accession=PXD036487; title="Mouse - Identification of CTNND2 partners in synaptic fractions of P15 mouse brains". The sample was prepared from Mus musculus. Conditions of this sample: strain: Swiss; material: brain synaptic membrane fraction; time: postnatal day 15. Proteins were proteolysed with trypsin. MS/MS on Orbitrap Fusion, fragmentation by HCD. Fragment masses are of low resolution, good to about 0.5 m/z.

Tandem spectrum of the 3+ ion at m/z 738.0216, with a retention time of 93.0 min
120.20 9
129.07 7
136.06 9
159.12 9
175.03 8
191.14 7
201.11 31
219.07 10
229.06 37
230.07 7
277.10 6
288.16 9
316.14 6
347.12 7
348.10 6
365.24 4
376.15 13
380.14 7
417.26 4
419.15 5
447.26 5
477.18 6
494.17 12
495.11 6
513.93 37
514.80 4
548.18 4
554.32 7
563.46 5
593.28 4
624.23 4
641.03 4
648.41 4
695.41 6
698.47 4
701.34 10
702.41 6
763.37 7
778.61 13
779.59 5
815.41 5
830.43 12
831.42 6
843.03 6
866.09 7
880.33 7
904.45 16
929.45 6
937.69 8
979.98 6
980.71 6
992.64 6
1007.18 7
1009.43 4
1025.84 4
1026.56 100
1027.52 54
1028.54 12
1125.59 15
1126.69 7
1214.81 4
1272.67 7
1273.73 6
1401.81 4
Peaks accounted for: [(175.03, "y1 +R"), (288.16, "y2 +I"), (417.26, "y3 +E"), (554.32, "y4 +H"), (701.34, "y5 +F"), (830.43, "y6 +E"), (929.45, "y7 +V"), (1026.56, "y8 +P"), (513.93, "y8++"), (1125.59, "y9 +V"), (563.46, "y9++"), (1272.67, "y10 +F"), (1401.81, "y11 +E"), (992.64, "y16++"), (229.06, "b2 +VE"), (376.15, "b3 +F"), (447.26, "b4 +A"), (1009.43, "y8-NH3"), (201.11, "a2"), (120.20, "imm. F"), (702.41, "y5 M+1"), (831.42, "y6 M+1"), (1027.52, "y8 M+1"), (1126.69, "y9 M+1"), (1273.73, "y10 M+1")]
Peptide: VEFAFNCEFVPVEFHEIR [0.99]
Molecular formula: C104H146N24O28S; Error: -1.3 ppm; Share of listed intensity explained: 61%; Cleavages seen: 14 of 17; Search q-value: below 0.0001; Protein: Myotubularin-related protein 13 (Sbf2, E9PXF8); Taxon: Mus musculus; Measured neutral mass: 2211.043 Da